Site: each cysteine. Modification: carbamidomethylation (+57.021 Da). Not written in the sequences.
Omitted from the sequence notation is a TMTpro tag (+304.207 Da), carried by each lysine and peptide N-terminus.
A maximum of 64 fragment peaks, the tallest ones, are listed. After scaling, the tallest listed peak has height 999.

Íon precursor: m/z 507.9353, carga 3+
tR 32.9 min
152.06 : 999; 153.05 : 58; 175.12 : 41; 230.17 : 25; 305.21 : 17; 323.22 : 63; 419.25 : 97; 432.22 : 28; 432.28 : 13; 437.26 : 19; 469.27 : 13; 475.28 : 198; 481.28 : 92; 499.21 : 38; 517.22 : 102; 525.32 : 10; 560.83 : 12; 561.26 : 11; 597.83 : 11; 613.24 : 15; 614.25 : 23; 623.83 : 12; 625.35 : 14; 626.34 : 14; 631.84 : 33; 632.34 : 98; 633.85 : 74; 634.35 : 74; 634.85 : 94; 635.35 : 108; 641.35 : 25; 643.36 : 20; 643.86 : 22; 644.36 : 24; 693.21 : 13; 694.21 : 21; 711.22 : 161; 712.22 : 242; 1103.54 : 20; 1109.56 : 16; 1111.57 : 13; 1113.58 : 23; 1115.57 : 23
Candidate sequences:
1) KGS(+79.97)EGAER, probability 0.90
Monoisotopic mass: 1520.7845 Da
Cleavages seen: 3 of 7
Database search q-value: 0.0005
Protein: Protein PRRC2B (Prrc2b, Q7TPM1)
Residues: 1068-1075
Organism: Mus musculus
Neutral mass: 1520.784 Da
Peaks accounted for:
- 475.28: precursor-H3PO4³⁺
- 481.28: b3²⁺
- 175.12: y1
- 432.22: y4
- 305.21: intact tag
- 625.35: b7-H3PO4²⁺
- 432.28: b3-H3PO4²⁺
- 560.83: b6-H3PO4²⁺
- 561.26: y5
- 525.32: b5-H3PO4²⁺

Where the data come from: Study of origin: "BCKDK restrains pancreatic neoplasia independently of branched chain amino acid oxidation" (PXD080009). The origin of the sample is Mus musculus. Mouse pancreas tissue from a KRAS G12D PanIN model was analysed to study the role of BCKDK and BCKDH complex loss in pancreatic neoplasia. Phosphopeptides were enriched and quantified with TMT 16-plex labelling. Conditions of this sample: material: pancreas tissue; extract: phosphopeptide enrichment (Fe-NTA). Proteins were digested with trypsin. Precursors were fragmented using HCD; instrument: Orbitrap Fusion Lumos.